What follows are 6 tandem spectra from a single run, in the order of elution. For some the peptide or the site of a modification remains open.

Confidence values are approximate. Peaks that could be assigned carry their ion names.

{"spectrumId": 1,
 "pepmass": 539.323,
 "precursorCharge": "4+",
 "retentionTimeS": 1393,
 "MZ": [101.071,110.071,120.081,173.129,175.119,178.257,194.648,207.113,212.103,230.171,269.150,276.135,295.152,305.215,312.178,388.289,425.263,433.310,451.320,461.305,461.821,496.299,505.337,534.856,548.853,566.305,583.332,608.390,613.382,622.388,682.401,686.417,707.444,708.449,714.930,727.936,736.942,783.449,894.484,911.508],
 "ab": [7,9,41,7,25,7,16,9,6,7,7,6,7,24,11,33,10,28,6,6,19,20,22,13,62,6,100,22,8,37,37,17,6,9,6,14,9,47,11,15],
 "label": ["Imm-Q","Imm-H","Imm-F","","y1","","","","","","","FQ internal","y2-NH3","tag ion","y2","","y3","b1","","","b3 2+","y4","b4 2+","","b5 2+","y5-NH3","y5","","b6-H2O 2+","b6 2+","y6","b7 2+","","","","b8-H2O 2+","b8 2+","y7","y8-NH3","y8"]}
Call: (+304.21)-KK(+304.21)GSSFQTVSALHR, probability 0.95
Mods: a TMTpro tag on the N-terminus and a TMTpro tag on K2; Neutral mass: 2153.263 Da

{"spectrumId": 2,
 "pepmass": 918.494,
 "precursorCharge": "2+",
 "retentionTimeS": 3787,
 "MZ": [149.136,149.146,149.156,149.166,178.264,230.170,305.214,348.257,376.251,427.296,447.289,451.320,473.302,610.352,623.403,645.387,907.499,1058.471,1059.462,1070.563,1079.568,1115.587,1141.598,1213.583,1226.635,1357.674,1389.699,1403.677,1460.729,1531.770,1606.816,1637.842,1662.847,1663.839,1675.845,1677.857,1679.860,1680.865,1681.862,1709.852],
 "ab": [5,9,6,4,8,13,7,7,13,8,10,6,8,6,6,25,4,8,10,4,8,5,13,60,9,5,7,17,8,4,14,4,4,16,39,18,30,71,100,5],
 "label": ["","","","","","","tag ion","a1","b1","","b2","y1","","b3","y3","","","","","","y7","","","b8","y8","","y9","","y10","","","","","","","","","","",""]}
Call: (+304.21)-AAYFGVYDTAK(+304.21) plus a sodium ion in place of a proton (+21.982 Da), site not determined, probability 0.90
Neutral mass: 1834.973 Da

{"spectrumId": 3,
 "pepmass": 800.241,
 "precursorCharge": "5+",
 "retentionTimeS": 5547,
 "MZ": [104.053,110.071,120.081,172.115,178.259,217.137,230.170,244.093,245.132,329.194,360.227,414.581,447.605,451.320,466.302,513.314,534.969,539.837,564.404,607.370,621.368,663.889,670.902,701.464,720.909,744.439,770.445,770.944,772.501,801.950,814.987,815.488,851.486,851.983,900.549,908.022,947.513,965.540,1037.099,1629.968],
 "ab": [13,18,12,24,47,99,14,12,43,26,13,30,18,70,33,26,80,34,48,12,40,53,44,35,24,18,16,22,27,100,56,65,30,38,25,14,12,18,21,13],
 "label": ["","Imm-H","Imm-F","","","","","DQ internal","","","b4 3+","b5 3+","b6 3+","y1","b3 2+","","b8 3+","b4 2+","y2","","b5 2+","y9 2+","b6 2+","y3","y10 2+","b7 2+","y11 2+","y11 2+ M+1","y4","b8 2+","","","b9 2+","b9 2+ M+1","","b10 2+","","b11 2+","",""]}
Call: (+304.21)-K(+304.21)GHFYVFDVLDQDGNIVNPSEIQAHLK(+304.21) isolated at M+1, probability 0.55 / (+304.21)-K(+304.21)GHFYVFDVLDQDGN(+0.98)IVNPSEIQAHLK(+304.21), probability 0.35 / (+304.21)-K(+304.21)GHFYVFDVLDQ(+0.98)DGNIVNPSEIQAHLK(+304.21), probability 0.05
The extra dalton could be deamidation or an isotope peak.
Neutral mass: 3996.169 Da (M+1 peak)

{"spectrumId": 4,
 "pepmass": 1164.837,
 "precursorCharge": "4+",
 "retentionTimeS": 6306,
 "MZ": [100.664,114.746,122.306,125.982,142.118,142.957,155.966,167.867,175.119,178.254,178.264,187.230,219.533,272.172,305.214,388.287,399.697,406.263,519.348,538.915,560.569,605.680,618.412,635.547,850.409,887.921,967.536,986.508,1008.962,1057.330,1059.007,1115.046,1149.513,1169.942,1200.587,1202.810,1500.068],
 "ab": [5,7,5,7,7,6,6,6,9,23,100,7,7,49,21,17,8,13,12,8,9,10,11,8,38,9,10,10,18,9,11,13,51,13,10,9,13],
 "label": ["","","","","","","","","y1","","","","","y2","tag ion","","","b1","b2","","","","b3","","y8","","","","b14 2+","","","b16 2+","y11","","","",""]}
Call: (+304.21)-TLVGC(+57.02)FLC(+57.02)TDRDC(+57.02)NVILGSAQEFLK(+304.21)PSDSFSAGEPR isolated at M+1, probability 0.85 / anything else, probability 0.15
Mods: a TMTpro tag on the N-terminus, carbamidomethylation on C5, carbamidomethylation on C8, carbamidomethylation on C13 and a TMTpro tag on K25; Neutral mass: 4655.319 Da (M+1 peak)

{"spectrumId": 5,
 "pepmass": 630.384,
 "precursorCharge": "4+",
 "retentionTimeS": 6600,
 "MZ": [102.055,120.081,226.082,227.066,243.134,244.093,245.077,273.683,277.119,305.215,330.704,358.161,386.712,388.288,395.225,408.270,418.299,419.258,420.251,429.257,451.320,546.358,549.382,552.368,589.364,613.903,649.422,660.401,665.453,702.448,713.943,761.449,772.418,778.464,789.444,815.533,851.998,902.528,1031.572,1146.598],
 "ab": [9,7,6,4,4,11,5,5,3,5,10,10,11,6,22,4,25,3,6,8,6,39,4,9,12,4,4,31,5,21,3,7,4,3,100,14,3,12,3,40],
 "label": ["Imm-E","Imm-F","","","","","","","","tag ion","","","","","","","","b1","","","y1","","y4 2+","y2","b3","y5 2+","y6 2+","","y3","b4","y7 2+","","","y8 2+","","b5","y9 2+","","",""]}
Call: (+304.21)-NIGILFEEAEK(+304.21)LTK(+304.21) isolated at M+1, probability 0.99
Mods: a TMTpro tag on the N-terminus, a TMTpro tag on K11 and a TMTpro tag on K14; Neutral mass: 2517.507 Da (M+1 peak)

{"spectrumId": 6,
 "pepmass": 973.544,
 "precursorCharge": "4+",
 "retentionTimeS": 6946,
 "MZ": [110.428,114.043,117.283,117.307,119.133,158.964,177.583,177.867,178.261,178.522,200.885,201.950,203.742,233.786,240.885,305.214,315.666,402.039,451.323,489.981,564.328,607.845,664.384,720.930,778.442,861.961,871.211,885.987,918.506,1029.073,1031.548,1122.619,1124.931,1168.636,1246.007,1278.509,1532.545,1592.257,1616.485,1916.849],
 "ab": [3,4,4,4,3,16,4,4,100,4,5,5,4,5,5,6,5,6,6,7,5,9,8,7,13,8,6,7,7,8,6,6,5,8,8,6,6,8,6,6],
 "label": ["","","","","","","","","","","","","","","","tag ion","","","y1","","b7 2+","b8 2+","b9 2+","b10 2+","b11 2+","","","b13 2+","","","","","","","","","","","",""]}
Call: (+304.21)-IRVENPNSLLDQSTALLTLWVDREGENAK(+304.21) isolated at M+1, probability 0.75 / (+304.21)-IRVENPNSLLDQSTALLTLWVDREGEN(+0.98)AK(+304.21), probability 0.15
The extra dalton could be deamidation or an isotope peak.
Neutral mass: 3890.147 Da (M+1 peak)

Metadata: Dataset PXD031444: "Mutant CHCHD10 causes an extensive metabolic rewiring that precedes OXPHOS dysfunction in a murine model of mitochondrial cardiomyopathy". Biological source: Mus musculus. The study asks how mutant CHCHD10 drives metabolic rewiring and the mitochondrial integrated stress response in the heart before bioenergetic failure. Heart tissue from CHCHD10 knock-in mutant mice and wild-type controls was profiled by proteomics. The sample: material: heart. Proteolytic enzyme: trypsin. Instrument = Orbitrap Fusion Lumos; fragmentation = HCD.